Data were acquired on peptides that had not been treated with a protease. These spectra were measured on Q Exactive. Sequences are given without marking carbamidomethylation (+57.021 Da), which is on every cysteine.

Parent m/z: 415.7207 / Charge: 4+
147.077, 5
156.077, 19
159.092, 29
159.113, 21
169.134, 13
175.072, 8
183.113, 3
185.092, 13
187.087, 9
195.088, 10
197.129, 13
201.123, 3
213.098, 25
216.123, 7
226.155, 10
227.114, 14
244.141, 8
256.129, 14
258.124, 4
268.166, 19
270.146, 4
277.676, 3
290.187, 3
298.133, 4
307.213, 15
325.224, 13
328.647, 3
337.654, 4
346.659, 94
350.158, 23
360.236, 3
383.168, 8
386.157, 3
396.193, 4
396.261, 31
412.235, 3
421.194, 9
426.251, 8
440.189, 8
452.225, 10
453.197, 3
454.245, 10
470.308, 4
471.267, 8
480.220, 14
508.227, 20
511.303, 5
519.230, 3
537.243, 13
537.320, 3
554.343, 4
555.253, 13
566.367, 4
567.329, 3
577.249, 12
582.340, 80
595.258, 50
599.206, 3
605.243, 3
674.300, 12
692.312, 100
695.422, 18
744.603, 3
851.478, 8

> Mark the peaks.
156.077 y_1; 213.098 y_2; 350.158 y_3; 421.194 y_4; 508.227 y_5; 595.258 y_6; 298.133 y_6++; 692.312 y_7; 346.659 y_7++; 396.193 y_8++; 226.155 b_2; 325.224 b_3; 396.261 b_4; 582.340 b_5; 695.422 b_6; 195.088 y_2-H2O; 577.249 y_6-H2O; 674.300 y_7-H2O; 337.654 y_7-H2O++; 307.213 b_3-H2O; 851.478 b_8-H2O; 554.343 a_5; 147.077 SS-CO internal; 169.134 PV-CO internal; 175.072 SS internal; 183.113 LS-H2O internal; 185.092 PS internal; 197.129 PV internal; 201.123 LS internal; 258.124 AW internal; 268.166 PVA internal; 383.168 SSAH internal; 454.245 PVAW internal; 480.220 PSSAH internal; 537.243 PSSAHG internal; 567.329 PVAWL internal; 159.092 W immonium

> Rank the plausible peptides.
KPVAWLSSVPSSAHGH (firm)

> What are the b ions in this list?
b2, b3, b4, b5 and b6.